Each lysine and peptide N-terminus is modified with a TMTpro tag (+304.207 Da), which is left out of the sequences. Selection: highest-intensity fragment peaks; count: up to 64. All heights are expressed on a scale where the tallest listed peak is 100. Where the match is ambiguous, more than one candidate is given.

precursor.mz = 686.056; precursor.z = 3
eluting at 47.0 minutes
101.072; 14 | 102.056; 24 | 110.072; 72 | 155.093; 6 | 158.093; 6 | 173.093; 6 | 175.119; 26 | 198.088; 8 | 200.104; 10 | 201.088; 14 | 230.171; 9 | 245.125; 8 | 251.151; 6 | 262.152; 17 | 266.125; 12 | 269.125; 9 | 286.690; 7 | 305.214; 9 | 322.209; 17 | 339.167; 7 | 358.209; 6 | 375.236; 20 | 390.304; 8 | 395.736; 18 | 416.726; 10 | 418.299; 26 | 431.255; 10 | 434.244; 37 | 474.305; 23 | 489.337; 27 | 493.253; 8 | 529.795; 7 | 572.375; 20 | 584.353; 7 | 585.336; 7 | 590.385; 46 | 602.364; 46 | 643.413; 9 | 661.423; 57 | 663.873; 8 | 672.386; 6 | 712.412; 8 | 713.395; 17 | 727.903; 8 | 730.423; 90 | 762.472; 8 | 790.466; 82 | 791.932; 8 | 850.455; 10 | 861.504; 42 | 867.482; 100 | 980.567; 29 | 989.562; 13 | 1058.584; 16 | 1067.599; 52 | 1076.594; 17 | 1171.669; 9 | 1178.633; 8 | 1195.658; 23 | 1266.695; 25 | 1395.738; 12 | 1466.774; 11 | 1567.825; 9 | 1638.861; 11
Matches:
1) LATAEAQSLHQQVLSR [confident]
Modified residues: only the fixed ones
Calculated monoisotopic mass: 2055.1397 Da
Bond coverage: 15 of 15
From protein: Xin actin-binding repeat-containing protein 1 (Xirp1, O70373)
Location: 1064-1079
Order not fixed by the main ion series: none
Annotated peaks:
| m/z | ion |
|---|---|
| 101.072 | Q immonium |
| 102.056 | E immonium |
| 110.072 | H immonium |
| 158.093 | y1-NH3 |
| 173.093 | internal-AT |
| 175.119 | y1 |
| 200.104 | internal-AQ |
| 201.088 | internal-AE |
| 245.125 | y2-NH3 |
| 251.151 | internal-LH |
| 262.152 | y2 |
| 266.125 | internal-HQ |
| 305.214 | whole tag |
| 358.209 | y3-NH3 |
| 375.236 | y3 |
| 390.304 | a1 |
| 418.299 | b1 |
| 434.244 | y7++ |
| 474.305 | y4 |
| 489.337 | b2 |
| 493.253 | internal-HQQV |
| 572.375 | b3-H2O |
| 584.353 | y5-H2O |
| 585.336 | y5-NH3 |
| 590.385 | b3 |
| 602.364 | y5 |
| 643.413 | b4-H2O |
| 661.423 | b4 |
| 663.873 | b10++ |
| 712.412 | y6-H2O |
| 713.395 | y6-NH3 |
| 727.903 | b11++ |
| 730.423 | y6 |
| 762.472 | a5 |
| 790.466 | b5 |
| 791.932 | b12++ |
| 850.455 | y7-NH3 |
| 861.504 | b6 |
| 867.482 | y7 |
| 980.567 | y8 |
| 989.562 | b7 |
| 1058.584 | b8-H2O |
| 1067.599 | y9 |
| 1076.594 | b8 |
| 1171.669 | b9-H2O |
| 1178.633 | y10-NH3 |
| 1195.658 | y10 |
| 1266.695 | y11 |
| 1395.738 | y12 |
| 1466.774 | y13 |
| 1567.825 | y14 |
| 1638.861 | y15 |

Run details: Species of origin: Mus musculus. Sample details: material: heart tissue; fraction: 40. Proteins were subjected to digestion with trypsin. Run on Q Exactive HF, fragmented with HCD.